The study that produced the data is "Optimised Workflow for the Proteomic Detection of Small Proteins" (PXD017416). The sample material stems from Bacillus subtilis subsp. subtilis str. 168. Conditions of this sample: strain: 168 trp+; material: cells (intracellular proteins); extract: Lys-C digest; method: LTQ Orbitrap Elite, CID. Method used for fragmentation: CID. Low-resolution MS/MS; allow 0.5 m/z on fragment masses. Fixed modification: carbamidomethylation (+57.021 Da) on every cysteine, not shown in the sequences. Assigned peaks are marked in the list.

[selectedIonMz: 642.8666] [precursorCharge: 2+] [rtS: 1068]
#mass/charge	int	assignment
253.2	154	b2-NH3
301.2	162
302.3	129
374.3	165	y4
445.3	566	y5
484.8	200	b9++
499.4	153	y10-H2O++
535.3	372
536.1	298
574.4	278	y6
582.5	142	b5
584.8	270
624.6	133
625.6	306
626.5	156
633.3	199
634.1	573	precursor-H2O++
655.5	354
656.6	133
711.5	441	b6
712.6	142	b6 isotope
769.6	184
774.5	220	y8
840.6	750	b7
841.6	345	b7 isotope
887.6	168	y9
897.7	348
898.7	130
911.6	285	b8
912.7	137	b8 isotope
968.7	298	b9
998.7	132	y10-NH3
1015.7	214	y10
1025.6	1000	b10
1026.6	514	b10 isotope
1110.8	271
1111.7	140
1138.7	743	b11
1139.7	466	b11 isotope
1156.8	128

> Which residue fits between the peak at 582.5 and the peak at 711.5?
The observed gap, 129.0, agrees with the residue mass of glutamate (E), 129.0.

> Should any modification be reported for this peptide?
No modifications to list.

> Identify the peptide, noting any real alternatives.
IRQIAEEAGGIK, high, 99%